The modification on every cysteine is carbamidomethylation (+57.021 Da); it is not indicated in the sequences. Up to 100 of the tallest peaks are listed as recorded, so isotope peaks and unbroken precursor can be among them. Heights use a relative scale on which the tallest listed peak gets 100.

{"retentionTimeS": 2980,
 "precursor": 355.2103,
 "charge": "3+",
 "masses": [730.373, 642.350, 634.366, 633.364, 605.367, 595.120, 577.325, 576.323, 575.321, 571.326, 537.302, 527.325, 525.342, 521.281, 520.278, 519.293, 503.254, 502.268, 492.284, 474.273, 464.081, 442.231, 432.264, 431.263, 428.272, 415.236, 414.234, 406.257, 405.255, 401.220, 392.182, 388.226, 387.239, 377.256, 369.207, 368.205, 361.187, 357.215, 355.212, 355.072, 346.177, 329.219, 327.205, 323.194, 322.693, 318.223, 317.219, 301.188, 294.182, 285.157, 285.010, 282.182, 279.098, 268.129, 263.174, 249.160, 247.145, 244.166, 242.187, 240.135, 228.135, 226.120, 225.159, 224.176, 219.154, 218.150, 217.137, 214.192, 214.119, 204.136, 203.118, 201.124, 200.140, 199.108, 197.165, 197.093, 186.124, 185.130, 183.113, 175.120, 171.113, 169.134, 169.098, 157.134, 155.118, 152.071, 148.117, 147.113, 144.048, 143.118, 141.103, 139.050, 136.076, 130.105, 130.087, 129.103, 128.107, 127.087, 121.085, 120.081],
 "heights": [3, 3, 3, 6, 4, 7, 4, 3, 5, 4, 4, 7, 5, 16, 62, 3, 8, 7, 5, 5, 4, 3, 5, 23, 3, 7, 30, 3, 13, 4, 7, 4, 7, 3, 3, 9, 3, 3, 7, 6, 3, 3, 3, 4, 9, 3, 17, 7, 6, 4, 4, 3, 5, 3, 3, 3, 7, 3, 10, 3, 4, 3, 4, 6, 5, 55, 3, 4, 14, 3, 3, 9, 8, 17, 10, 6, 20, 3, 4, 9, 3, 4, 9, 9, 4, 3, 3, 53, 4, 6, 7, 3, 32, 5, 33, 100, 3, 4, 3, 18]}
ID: KLYDINVAK [0.99]
Elemental formula: C49H82N12O14
Error: +1.6 ppm
Matched intensity: 70%
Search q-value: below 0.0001
Source protein: Ribosomal protein L23A (RpL23A, Q5UAR5)
Precursor neutral mass: 1062.609 Da
Fragment annotation:
y1-H2O 129.103
y1-NH3 130.087
y1-H2O 13C 130.105
Imm-Y 136.076
VA-CO internal 143.118
y1 147.113
y1 13C 148.117
VA internal 171.113
NV-CO internal 186.124
y2-H2O 200.140
y2-NH3 201.124
NV internal 214.119
a2 214.192
y2 218.150
y2 13C 219.154
b2-H2O 224.176
b2-NH3 225.159
IN internal 228.135
b2 242.187
YD internal 279.098
NVA internal 285.157
y3 317.219
y3 13C 318.223
INV internal 327.205
parent+++ 355.212
a3 377.256
b3-H2O 387.239
b3-NH3 388.226
LYD internal 392.182
b3 405.255
b3 13C 406.257
y4-NH3 414.234
y4-NH3 13C 415.236
y4 431.263
y4 13C 432.264
DINV internal 442.231
a4 492.284
b4-H2O 502.268
b4-NH3 503.254
b4 520.278
b4 13C 521.281
y5-NH3 527.325
a5 605.367
b5 633.364
b5 13C 634.366
y6-NH3 642.350
b6-NH3 730.373

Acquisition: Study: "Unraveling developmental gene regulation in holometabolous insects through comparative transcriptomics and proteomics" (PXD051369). The sample analysed here came from Bombyx mori. The sample: material: whole animal; time: pupa, day 3 post-pupation; stage: pupa. Proteins were proteolysed with trypsin. Instrument and fragmentation method: Orbitrap Exploris 480, HCD.